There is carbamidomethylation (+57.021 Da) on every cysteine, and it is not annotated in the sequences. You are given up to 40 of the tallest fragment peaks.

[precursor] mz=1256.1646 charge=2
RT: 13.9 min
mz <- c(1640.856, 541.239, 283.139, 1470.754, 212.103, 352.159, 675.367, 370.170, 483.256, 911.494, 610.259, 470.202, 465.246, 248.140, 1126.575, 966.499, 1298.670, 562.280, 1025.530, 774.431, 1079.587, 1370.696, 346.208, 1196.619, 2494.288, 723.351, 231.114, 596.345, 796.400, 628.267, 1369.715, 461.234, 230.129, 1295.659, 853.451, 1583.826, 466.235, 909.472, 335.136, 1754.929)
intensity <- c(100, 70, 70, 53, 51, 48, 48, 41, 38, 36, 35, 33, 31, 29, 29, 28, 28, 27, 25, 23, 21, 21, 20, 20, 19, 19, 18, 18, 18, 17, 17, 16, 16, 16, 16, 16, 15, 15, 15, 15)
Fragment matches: y3 +AQK = 346.21, y4 +D = 461.23, y5 +T = 562.28, y6 +L = 675.37, y7 +V = 774.43, y8 +H = 911.49, y9 +N = 1025.53, y10 +T = 1126.58, y12 +TA = 1298.67, y13 +A = 1369.72, y14 +T = 1470.75, y15 +L = 1583.83, y16 +G = 1640.86, b4-NH3 = 470.20, b5-NH3 = 541.24, b6-NH3 = 628.27, b8-H2O = 853.45, b12-NH3 = 1196.62, a2 = 248.14, int(PN) = 212.10, int(PNA) = 283.14, int(PNAS) = 370.17, int(PNASL) = 483.26
Candidates, best first:
* QFPNASLIGLTATATNHVLTDAQK 99%
Elemental formula: C110H179N31O36; Monoisotopic mass: 2510.3129 Da; Backbone bonds with an ion: 13 of 23; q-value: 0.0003; Precursor neutral mass: 2510.315 Da

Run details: The protease used was trypsin. Acquisition instrument: Orbitrap Fusion Lumos.